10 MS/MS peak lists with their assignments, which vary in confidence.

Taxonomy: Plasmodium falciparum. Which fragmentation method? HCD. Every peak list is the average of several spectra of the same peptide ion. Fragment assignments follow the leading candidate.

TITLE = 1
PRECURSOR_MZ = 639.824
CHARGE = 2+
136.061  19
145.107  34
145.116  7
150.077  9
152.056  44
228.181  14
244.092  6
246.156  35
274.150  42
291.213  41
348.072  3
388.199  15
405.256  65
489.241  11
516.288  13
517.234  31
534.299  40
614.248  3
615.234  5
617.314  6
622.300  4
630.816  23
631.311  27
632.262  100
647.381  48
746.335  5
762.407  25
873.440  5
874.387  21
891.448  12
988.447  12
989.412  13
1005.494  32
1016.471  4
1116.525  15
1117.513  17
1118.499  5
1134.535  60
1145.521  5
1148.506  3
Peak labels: y1 +K[iTRAQ4plex] 291.213 | y2 +N 405.256 | y3 +E 534.299 | y4 +I 647.381 | y5 +D 762.407 | y6 +E 891.448 | y7 +N 1005.494 | b1 +[iTRAQ4plex]-E 274.150 | b3 +NE 517.234 | b4 +D 632.262 | b6 +IE 874.387 | y3-H2O 516.288 | y6-H2O 873.440 | b4-H2O 614.248 | b4-NH3 615.234 | a1 246.156 | a3 489.241 | parent-H2O 2+ 630.816 | parent-NH3 2+ 631.311 | NE internal 244.092 | cleaved tag 145.107
Call: [iTRAQ4plex]-ENEDIENK[iTRAQ4plex]
Estimated probability: 0.99
Not ruled out: none

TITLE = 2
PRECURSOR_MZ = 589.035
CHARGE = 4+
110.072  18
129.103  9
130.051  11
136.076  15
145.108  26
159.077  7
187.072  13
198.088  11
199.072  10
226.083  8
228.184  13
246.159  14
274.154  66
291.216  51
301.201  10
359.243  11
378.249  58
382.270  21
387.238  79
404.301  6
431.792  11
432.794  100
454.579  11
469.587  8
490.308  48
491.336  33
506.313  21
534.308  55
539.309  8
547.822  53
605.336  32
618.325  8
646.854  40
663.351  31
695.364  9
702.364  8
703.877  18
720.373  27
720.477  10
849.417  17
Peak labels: y1 +K[iTRAQ4plex] 291.216 | y2 +S 378.249 | y3 +L 491.336 | y4 2+ +K[iTRAQ4plex] 382.270 | y5 2+ +T 432.794 | y6 2+ +D 490.308 | y7 2+ +D 547.822 | y8 2+ +D 605.336 | b1 +[iTRAQ4plex]-E 274.154 | b2 +I 387.238 | b3 +F 534.308 | b4 +E 663.351 | b5 +G 720.373 | b6 +E 849.417 | y7-NH3 2+ 539.309 | y9-H3PO4 2+ 646.854 | y10-H3PO4 2+ 703.877 | b5-H2O 702.364 | a1 246.159 | a2 359.243 | a3 506.313 | EG-CO internal 159.077 | EG internal 187.072 | cleaved tag 145.108
Call: [iTRAQ4plex]-EIFEGENT[Phospho]DDDTK[iTRAQ4plex]LSK[iTRAQ4plex]
Estimated probability: 0.99
Not ruled out: none

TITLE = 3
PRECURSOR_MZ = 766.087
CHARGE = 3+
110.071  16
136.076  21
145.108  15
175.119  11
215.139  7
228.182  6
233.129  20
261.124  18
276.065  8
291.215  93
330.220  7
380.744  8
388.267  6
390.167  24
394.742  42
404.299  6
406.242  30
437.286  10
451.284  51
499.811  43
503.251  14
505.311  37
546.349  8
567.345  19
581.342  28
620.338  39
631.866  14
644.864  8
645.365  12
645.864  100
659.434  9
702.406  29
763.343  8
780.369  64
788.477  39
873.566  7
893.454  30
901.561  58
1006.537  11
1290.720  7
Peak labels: y1 +K[iTRAQ4plex] 291.215 | y2 +D 406.242 | y3 +V 505.311 | y4 +D 620.338 | y5 +C[Carbamidomethyl] 780.369 | y6 +L 893.454 | y7 +L 1006.537 | b2 +[iTRAQ4plex]-EK[iTRAQ4plex] 546.349 | b3 +L 659.434 | b3 2+ 330.220 | b4 +E 788.477 | b4 2+ 394.742 | b5 +L 901.561 | b5 2+ 451.284 | b6 2+ +P 499.811 | b7 2+ +Y 581.342 | b8 +E 1290.720 | b8 2+ 645.864 | b9 2+ +L 702.406 | y5-NH3 763.343 | a5 873.566 | PY-CO internal 233.129 | PY internal 261.124 | C[Carbamidomethyl]D internal 276.065 | PYE internal 390.167 | ELPY internal 503.251 | Y immonium 136.076 | cleaved tag 145.108
Call: [iTRAQ4plex]-EK[iTRAQ4plex]LELPYELLC[Carbamidomethyl]DVDK[iTRAQ4plex]
Estimated probability: 0.99
Not ruled out: none

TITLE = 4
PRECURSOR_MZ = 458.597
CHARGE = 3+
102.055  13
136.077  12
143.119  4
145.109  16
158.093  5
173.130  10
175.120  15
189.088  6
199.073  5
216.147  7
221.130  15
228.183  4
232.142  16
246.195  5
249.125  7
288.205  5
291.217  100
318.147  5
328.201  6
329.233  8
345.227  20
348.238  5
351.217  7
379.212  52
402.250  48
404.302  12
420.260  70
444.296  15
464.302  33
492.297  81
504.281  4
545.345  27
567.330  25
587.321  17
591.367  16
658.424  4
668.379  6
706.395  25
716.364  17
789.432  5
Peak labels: y1 +R 175.120 | y2 +L 288.205 | y3 +G 345.227 | y4 +V 444.296 | y5 +T 545.345 | y6 +I 658.424 | b1 +[iTRAQ4plex]-A 216.147 | b2 +L 329.233 | b4 +EE 587.321 | b5 +E 716.364 | y1-NH3 158.093 | y3-NH3 328.201 | E immonium 102.055 | cleaved tag 145.109
Call: [iTRAQ4plex]-ALEEEITVGLR
Estimated probability: 0.99
Not ruled out: none

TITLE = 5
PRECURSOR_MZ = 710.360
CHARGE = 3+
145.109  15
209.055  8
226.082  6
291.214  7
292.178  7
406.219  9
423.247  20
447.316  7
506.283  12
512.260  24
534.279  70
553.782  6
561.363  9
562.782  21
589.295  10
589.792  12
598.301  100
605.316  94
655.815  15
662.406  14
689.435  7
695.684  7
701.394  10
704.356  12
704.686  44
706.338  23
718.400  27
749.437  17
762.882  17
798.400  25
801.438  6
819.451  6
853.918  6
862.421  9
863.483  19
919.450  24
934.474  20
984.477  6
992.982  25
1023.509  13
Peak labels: y2 +K[iTRAQ4plex]R 447.316 | y3 +N 561.363 | y4 +T 662.406 | y5 +S 749.437 | y6 +N 863.483 | y7 +C[Carbamidomethyl] 1023.509 | y7 2+ 512.260 | y8 2+ +T 562.782 | y9 2+ +A 598.301 | y10 2+ +D 655.815 | y11 2+ +T 706.338 | y12 2+ +L 762.882 | y13 2+ +A 798.400 | y14 2+ +Q 862.421 | y15 2+ +N 919.450 | b1 +[iTRAQ4plex]-F 292.178 | b2 +N 406.219 | b3 +Q 534.279 | b4 +A 605.316 | b5 +L 718.400 | b6 +T 819.451 | b7 +D 934.474 | y8-H2O 2+ 553.782 | y9-H2O 2+ 589.295 | y9-NH3 2+ 589.792 | y14-NH3 2+ 853.918 | b6-H2O 801.438 | a3 506.283 | parent-H2O 3+ 704.356 | parent-NH3 3+ 704.686 | cleaved tag 145.109
Call: [iTRAQ4plex]-FNQALTDATC[Carbamidomethyl]NSTNK[iTRAQ4plex]R
Estimated probability: 0.99
Not ruled out: none

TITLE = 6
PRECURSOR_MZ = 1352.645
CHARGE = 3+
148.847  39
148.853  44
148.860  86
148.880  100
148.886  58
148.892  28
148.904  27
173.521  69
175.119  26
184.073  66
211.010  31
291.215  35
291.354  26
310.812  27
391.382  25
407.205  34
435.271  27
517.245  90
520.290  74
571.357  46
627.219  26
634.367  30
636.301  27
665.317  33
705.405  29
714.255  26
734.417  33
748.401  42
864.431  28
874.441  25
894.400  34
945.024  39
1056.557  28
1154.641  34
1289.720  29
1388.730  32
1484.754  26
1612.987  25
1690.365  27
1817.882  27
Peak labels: y1 +R 175.119 | y3 +FI 435.271 | y6 +YHE 864.431 | b2 +[iTRAQ4plex]-DF 407.205 | b3 +L 520.290 | b5 +ID 748.401
Call: [iTRAQ4plex]-DFLIDFFNDGDTNEVIEFLNNSNNLFYHEFIR
Estimated probability: 0.60
Not ruled out: none

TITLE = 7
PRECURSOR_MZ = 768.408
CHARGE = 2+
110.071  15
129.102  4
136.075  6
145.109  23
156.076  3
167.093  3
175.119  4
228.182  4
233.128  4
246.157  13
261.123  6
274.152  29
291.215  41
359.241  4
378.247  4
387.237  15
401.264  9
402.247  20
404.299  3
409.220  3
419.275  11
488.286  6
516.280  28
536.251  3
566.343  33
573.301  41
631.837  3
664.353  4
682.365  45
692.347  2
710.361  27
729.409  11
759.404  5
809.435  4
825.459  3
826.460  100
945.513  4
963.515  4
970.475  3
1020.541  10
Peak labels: y1 +K[iTRAQ4plex] 291.215 | y2 +Q 419.275 | y3 +F 566.343 | y4 +Y 729.409 | y5 +P 826.460 | y6 +H 963.515 | y7 +G 1020.541 | y9 2+ +IE 631.837 | b1 +[iTRAQ4plex]-E 274.152 | b2 +I 387.237 | b3 +E 516.280 | b4 +G 573.301 | b5 +H 710.361 | b7 +PY 970.475 | y2-H2O 401.264 | y2-NH3 402.247 | y5-NH3 809.435 | b5-H2O 692.347 | a1 246.157 | a2 359.241 | a3 488.286 | a5 682.365 | parent-H2O 2+ 759.404 | PY-CO internal 233.128 | PY internal 261.123 | PYFQ internal 536.251 | H immonium 110.071 | Y immonium 136.075 | cleaved tag 145.109
Call: [iTRAQ4plex]-EIEGHPYFQK[iTRAQ4plex]
Estimated probability: 0.99
Not ruled out: none

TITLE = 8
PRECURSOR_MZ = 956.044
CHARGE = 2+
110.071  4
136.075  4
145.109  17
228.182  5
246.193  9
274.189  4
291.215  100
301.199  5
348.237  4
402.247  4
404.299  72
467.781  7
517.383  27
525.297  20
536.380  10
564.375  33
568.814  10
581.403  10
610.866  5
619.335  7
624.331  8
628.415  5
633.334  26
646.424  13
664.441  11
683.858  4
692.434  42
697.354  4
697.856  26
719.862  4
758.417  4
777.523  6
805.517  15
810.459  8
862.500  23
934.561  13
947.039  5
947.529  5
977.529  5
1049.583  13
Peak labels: y1 +K[iTRAQ4plex] 291.215 | y2 +I 404.299 | y3 +I 517.383 | y4 +E 646.424 | y6 +SE 862.500 | y7 +D 977.529 | y11 2+ 810.459 | b2 +[iTRAQ4plex]-FK[iTRAQ4plex] 564.375 | b3 +Q 692.434 | b4 +I 805.517 | b5 +E 934.561 | b6 +D 1049.583 | b6 2+ 525.297 | b7 2+ +S 568.814 | b8 2+ +E 633.334 | b9 2+ +E 697.856 | y1-NH3 274.189 | y4-H2O 628.415 | b8-H2O 2+ 624.331 | a2 536.380 | a3 664.441 | a4 777.523 | parent-H2O 2+ 947.039 | parent-NH3 2+ 947.529 | cleaved tag 145.109
Call: [iTRAQ4plex]-FK[iTRAQ4plex]QIEDSEEIIK[iTRAQ4plex]
Estimated probability: 0.99
Not ruled out: none

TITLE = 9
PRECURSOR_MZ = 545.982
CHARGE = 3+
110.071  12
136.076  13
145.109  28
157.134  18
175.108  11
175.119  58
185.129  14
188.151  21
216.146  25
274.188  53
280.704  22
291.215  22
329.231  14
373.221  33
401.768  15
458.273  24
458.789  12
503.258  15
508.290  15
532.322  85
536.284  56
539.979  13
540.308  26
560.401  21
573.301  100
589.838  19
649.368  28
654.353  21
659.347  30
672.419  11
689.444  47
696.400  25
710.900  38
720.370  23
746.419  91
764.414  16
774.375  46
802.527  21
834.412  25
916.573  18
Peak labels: y1 +R 175.119 | y3 +K[iTRAQ4plex]L 560.401 | y3 2+ 280.704 | y4 +E 689.444 | y5 +I 802.527 | y5 2+ 401.768 | y6 +N 916.573 | y6 2+ 458.789 | y7 2+ +F 532.322 | y8 2+ +D 589.838 | y9 2+ +E 654.353 | y10 2+ +L 710.900 | b1 +[iTRAQ4plex]-A 216.146 | b2 +L 329.231 | b3 +E 458.273 | b4 +D 573.301 | b5 +F 720.370 | b6 +N 834.412 | y4-NH3 672.419 | a1 188.151 | parent-H2O 3+ 539.979 | parent-NH3 3+ 540.308 | cleaved tag 145.109
Call: [iTRAQ4plex]-ALEDFNIEK[iTRAQ4plex]LR
Estimated probability: 0.99
Not ruled out: none

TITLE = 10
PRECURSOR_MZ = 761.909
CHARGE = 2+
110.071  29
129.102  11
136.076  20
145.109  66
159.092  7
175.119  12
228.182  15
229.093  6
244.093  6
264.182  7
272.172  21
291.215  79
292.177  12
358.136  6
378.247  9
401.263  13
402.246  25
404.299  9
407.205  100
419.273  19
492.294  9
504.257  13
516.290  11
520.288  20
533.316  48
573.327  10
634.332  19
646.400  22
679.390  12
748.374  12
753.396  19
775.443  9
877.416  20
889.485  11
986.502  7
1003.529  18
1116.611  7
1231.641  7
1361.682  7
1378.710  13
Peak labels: y1 +K[iTRAQ4plex] 291.215 | y2 +Q 419.273 | y3 +N 533.316 | y4 +I 646.400 | y5 +E 775.443 | y6 +N 889.485 | y7 +N 1003.529 | y8 +I 1116.611 | y9 +D 1231.641 | b1 +[iTRAQ4plex]-F 292.177 | b2 +D 407.205 | b3 +I 520.288 | b4 +N 634.332 | b5 +N 748.374 | b6 +E 877.416 | y2-H2O 401.263 | y2-NH3 402.246 | y3-NH3 516.290 | y7-NH3 986.502 | a1 264.182 | a3 492.294 | parent-NH3 2+ 753.396 | NN internal 229.093 | NE internal 244.093 | NNE internal 358.136 | cleaved tag 145.109
Call: [iTRAQ4plex]-FDINNEINQK[iTRAQ4plex]
Estimated probability: 0.99
Not ruled out: none